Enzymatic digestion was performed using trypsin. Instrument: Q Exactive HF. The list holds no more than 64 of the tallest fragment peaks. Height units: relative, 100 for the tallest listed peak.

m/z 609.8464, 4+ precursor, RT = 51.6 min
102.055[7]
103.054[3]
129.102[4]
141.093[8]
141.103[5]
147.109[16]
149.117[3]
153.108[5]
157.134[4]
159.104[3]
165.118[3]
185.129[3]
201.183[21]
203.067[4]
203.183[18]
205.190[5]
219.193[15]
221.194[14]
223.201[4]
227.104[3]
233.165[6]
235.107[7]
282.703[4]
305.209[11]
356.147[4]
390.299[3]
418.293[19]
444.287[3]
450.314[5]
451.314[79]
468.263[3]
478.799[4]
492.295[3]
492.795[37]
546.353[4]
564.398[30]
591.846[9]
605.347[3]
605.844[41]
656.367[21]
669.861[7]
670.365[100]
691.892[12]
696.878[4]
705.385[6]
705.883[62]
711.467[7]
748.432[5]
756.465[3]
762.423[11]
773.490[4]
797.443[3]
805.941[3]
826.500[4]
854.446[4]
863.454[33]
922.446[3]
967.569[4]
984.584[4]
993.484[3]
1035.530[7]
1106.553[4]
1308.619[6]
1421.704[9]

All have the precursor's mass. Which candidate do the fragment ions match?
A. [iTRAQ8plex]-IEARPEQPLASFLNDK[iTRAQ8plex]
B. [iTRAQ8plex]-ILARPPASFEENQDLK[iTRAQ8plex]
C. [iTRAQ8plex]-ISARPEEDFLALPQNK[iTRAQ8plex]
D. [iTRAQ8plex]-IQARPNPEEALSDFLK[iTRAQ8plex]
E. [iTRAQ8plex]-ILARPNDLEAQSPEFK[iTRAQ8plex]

It is D, [iTRAQ8plex]-IQARPNPEEALSDFLK[iTRAQ8plex].

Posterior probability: 0.99
Labelled peaks: 102.055 = E immonium, 157.134 = internal-AL-CO, 185.129 = internal-AL, 203.067 = internal-SD, 227.104 = internal-PE, 282.703 = y2++, 305.209 = whole tag, 390.299 = a1, 418.293 = b1, 451.314 = y1, 492.795 = b6++, 546.353 = b2, 564.398 = y2, 605.347 = precursor-H2O++++, 605.844 = b8++, 669.861 = y9-NH3++, 670.365 = b9++, 696.878 = b10-H2O++, 705.883 = b10++, 711.467 = y3, 756.465 = b4-NH3, 762.423 = b11++, 773.490 = b4, 805.941 = b12++, 826.500 = y4, 854.446 = b13-H2O++, 863.454 = b13++, 984.584 = b6